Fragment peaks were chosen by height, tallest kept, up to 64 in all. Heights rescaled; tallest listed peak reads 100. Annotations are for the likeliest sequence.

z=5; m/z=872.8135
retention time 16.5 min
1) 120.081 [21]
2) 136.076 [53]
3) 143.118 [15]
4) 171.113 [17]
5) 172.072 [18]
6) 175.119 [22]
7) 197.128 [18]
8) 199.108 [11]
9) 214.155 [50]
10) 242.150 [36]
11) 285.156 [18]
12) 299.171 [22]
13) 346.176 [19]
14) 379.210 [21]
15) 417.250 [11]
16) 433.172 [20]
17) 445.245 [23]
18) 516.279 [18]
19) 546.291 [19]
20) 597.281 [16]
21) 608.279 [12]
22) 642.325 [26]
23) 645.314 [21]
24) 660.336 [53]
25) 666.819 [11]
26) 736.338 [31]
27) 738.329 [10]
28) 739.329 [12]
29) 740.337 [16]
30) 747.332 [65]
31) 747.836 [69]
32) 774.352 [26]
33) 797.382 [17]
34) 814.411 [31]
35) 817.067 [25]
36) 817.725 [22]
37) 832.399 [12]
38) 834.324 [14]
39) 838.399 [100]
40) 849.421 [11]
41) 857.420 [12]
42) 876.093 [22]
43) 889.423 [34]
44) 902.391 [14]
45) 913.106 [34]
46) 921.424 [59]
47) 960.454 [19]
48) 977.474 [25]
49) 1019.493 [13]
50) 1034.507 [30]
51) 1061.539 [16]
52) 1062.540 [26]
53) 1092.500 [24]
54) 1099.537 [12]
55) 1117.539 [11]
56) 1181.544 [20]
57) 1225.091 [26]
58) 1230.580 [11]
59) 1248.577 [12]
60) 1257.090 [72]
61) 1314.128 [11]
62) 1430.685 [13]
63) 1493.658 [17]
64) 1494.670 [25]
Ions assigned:
- imm(F), 120.081
- imm(Y), 136.076
- a2, 171.113
- int. NG, 172.072
- y1, 175.119
- b2, 199.108
- int. IQ-CO, 214.155
- int. IQ, 242.150
- int. NGI, 285.156
- int. GIQ, 299.171
- b3, 346.176
- y3, 379.210
- a4, 417.250
- int. PGYD, 433.172
- b4, 445.245
- b5, 546.291
- int. PGTSHQ, 608.279
- b6-H2O, 642.325
- y5, 645.314
- b6, 660.336
- y12-NH3++, 739.329
- y6, 774.352
- y13++, 797.382
- b8, 814.411
- y22+++, 838.399
- y15-CH4SO++, 857.420
- y23+++, 876.093
- y15++, 889.423
- y7, 921.424
- b9-NH3, 960.454
- b9, 977.474
- y8, 1034.507
- b10, 1092.500
- y9-CH4SO, 1117.539
- y9, 1181.544
- y22-CH4SO++, 1225.091
- y22-NH3++, 1248.577
- y22++, 1257.090
- y12-CH4SO, 1430.685
- b14, 1493.658
- y12, 1494.670
Match: TPFVTNPGYDTENGIQLPGTSHQQPSVGQQM[Oxidation]IFEEHGFR (confidence 95%)
Modified residues: oxidation on M31; Formula: C191H283N53O63S; Monoisotopic mass: 4359.0291 Da; Precursor error: +0.5 ppm; Explained intensity: 69%; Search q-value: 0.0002; Measured neutral mass: 4359.031 Da; Residues the ladder does not order: T1-P2, P7-G8, T11-G14, I15-Q16, P18-Q24, P25-S26, G28-Q30, E35-H36, G37-F38

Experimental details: Conditions of this sample: strain: H9c2. Proteins were subjected to digestion with trypsin. Fragmentation: HCD.